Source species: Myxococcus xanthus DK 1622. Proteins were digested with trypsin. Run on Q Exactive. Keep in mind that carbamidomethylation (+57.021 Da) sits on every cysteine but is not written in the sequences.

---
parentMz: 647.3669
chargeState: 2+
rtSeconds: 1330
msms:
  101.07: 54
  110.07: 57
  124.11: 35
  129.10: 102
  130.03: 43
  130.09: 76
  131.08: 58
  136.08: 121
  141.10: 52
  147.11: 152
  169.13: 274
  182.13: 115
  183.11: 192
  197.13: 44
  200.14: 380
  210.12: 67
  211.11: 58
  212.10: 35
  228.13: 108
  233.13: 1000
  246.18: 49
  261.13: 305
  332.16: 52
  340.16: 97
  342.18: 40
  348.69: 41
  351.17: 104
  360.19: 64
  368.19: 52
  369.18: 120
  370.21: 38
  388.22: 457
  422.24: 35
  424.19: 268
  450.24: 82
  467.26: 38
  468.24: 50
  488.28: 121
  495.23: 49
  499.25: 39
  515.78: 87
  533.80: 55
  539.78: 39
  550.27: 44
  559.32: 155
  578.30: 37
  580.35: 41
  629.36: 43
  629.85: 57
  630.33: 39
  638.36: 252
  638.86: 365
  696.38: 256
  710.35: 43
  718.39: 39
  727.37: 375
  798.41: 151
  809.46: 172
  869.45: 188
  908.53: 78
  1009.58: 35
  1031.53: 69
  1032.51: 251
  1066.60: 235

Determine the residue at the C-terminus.
K (lysine).

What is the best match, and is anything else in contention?
QVGTVIHAGANVK (very high, 99%)

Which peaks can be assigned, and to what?
101.07 [a1], 110.07 [imm(H)], 129.10 [y1-H2O], 130.09 [y1-NH3], 147.11 [y1], 200.14 [a2], 210.12 [b2-H2O], 211.11 [b2-NH3], 228.13 [b2], 246.18 [y2], 348.69 [y7²⁺], 368.19 [b4-H2O], 369.18 [b4-NH3], 467.26 [b5-H2O], 468.24 [b5-NH3], 488.28 [y5], 515.78 [b11-H2O²⁺], 533.80 [y11²⁺], 559.32 [y6], 580.35 [b6-H2O], 638.36 [precursor-H2O²⁺], 638.86 [precursor-NH3²⁺], 696.38 [y7], 718.39 [b7-NH3], 809.46 [y8], 908.53 [y9], 1009.58 [y10], 1031.53 [b11-NH3], 1066.60 [y11]
Likely interfering peptide: M[Oxidation]IYAAPNQPGSK (2+, m/z 646.82): 261.13 [b2], 388.22 [y4], 424.19 [b3], 495.23 [b4], 727.37 [y7], 798.41 [y8], 869.45 [y9], 1032.51 [y10]